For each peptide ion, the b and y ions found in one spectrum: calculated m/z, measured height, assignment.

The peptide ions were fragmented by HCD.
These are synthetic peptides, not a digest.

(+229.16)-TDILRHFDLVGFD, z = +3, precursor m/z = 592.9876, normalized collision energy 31
134.0448  60 [y1]
281.1132  110 [y2]
338.1347  40 [y3]
414.7607  10 [b5²⁺]
437.2031  10 [y4]
446.2448  40 [b2]
483.2901  20 [b6²⁺]
556.8243  20 [b7²⁺]
614.3378  629 [b8²⁺]
670.8798  589 [b9²⁺]
720.4141  460 [b10²⁺]
748.9248  999 [b11²⁺]
822.4590  80 [b12²⁺]

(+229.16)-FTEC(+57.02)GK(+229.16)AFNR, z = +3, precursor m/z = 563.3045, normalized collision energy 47
175.1190  999 [y1]
289.1619  130 [y2]
377.2386  460 [b1]
436.2303  120 [y3]
461.2770  80 [y6²⁺]
478.2863  340 [b2]
507.2674  160 [y4]
541.2924  70 [y7²⁺]
591.3231  340 [b6²⁺]
607.3289  320 [b3]
626.8417  70 [b7²⁺]
656.3375  80 [y9²⁺]
757.3973  90 [b9²⁺]
824.3810  170 [b5]

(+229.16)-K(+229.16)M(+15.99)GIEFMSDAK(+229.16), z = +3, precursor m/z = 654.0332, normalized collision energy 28
294.2177  70 [b1²⁺]
325.1895  20 [y4²⁺]
367.7354  70 [b2²⁺]
376.2757  280 [y1]
396.2461  60 [b3²⁺]
447.3128  969 [y2]
452.7881  350 [b4²⁺]
517.3094  749 [b5²⁺]
562.3398  270 [y3]
587.4281  30 [b1]
590.8436  629 [b6²⁺]
649.3718  999 [y4]
656.3639  679 [b7²⁺]
699.8799  230 [b8²⁺]
757.3934  649 [b9²⁺]
780.4123  250 [y5]
792.9119  70 [b10²⁺]
927.4807  190 [y6]
1056.5233  100 [y7]
1226.6288  30 [y9]

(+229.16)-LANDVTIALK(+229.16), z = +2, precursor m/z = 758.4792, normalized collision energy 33
343.2543  549 [b1]
376.2757  739 [y1]
414.2914  300 [b2]
489.3598  410 [y2]
528.3343  150 [b3]
560.3969  480 [y3]
643.3613  999 [b4]
673.4810  190 [y4]
742.4297  320 [b5]
774.5287  470 [y5]
843.4774  320 [b6]
873.5970  480 [y6]
956.5614  220 [b7]
988.6240  190 [y7]
1027.5985  330 [b8]
1102.6670  180 [y8]
1140.6826  200 [b9]
1173.7041  290 [y9]

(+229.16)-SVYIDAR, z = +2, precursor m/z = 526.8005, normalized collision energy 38
175.1190  120 [y1]
246.1561  999 [y2]
317.2022  90 [b1]
416.2707  120 [b2]
579.3340  140 [b3]
637.3304  10 [y5]
692.4180  40 [b4]
807.4450  270 [b5]

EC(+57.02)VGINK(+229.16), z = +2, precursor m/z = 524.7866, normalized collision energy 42
290.0805  400 [b2]
376.2757  400 [y1]
389.1489  20 [b3]
446.1704  20 [b4]
490.3187  999 [y2]
603.4027  150 [y3]
660.4242  629 [y4]
759.4926  170 [y5]

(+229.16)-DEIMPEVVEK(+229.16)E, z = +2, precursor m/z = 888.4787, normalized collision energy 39
345.1971  430 [b1]
474.2397  999 [b2]
505.3183  270 [y2]
587.3238  639 [b3]
634.3609  210 [y3]
718.3643  480 [b4]
733.4293  150 [y4]
814.9521  40 [b10²⁺]
832.4977  90 [y5]
944.4597  150 [b6]
961.5403  30 [y6]
1043.5281  80 [b7]
1058.5931  320 [y7]
1142.5964  40 [b8]
1189.6335  70 [y8]
1271.6390  20 [b9]
1302.7177  30 [y9]
1431.7603  20 [y10]

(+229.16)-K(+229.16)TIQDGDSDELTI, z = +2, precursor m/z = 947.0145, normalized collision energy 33
233.1496  80 [y2]
551.3370  20 [b6²⁺]
587.4281  40 [b1]
608.8505  320 [b7²⁺]
652.3665  50 [b8²⁺]
688.4758  20 [b2]
709.8800  599 [b9²⁺]
774.4013  999 [b10²⁺]
801.5599  30 [b3]
830.9434  440 [b11²⁺]
881.4672  160 [b12²⁺]
1044.6454  50 [b5]
1216.6937  20 [b7]
1418.7527  20 [b9]
1547.7953  20 [b10]

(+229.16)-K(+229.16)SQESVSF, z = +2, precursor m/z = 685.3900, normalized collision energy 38
166.0863  150 [y1]
253.1183  190 [y2]
466.2843  699 [b4²⁺]
509.8003  999 [b5²⁺]
559.3345  210 [b6²⁺]
587.4281  40 [b1]
602.8505  120 [b7²⁺]
674.4601  10 [b2]
802.5187  20 [b3]
931.5613  50 [b4]
1018.5933  50 [b5]

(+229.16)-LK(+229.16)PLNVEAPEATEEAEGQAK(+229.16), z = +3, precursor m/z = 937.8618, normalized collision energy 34
343.2543  50 [b1]
350.7597  80 [b2²⁺]
376.2757  260 [y1]
399.2861  10 [b3²⁺]
447.3128  250 [y2]
455.8281  60 [b4²⁺]
512.8496  340 [b5²⁺]
562.3838  240 [b6²⁺]
575.3714  80 [y3]
626.9051  999 [b7²⁺]
632.3929  450 [y4]
662.4236  899 [b8²⁺]
700.5121  220 [b2]
710.9500  50 [b9²⁺]
744.8726  100 [y12²⁺]
761.4355  260 [y5]
775.4713  250 [b10²⁺]
780.3912  10 [y13²⁺]
810.9899  150 [b11²⁺]
832.4726  260 [y6]
861.5137  80 [b12²⁺]
910.6490  30 [b4]
926.0350  60 [b13²⁺]
961.5152  180 [y7]
990.5563  90 [b14²⁺]
1024.6919  70 [b5]
1026.0748  30 [b15²⁺]
1090.5577  150 [y8]
1123.7604  60 [b6]
1191.6055  150 [y9]
1252.8030  200 [b7]
1262.6426  80 [y10]
1323.8401  250 [b8]
1391.6852  30 [y11]
1488.7379  150 [y12]
1549.9354  20 [b10]
1559.7750  30 [y13]

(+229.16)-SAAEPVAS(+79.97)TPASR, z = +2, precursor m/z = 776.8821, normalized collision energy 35
175.1190  270 [y1]
262.1510  40 [y2]
317.2022  240 [b1]
388.2393  310 [b2]
430.2408  290 [y4]
459.2765  350 [b3]
531.2885  200 [y5]
583.2661  30 [y11²⁺]
588.3190  999 [b4]
685.3718  80 [b5]
784.4402  310 [b6]
855.4774  90 [b7]

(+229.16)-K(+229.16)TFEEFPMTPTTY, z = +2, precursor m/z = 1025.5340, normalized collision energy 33
182.0812  90 [y1]
283.1288  330 [y2]
384.1765  60 [y3]
481.2293  559 [y4]
582.2770  120 [y5]
587.4281  160 [b1]
620.8525  999 [b6²⁺]
669.3789  450 [b7²⁺]
688.4758  70 [b2]
734.8992  599 [b8²⁺]
785.4230  440 [b9²⁺]
810.3702  60 [y7]
835.5442  60 [b3]
884.4732  40 [b11²⁺]
934.9971  20 [b12²⁺]
964.5868  110 [b4]
1093.6294  330 [b5]
1240.6978  380 [b6]
1337.7506  20 [b7]
1468.7910  110 [b8]
1569.8387  100 [b9]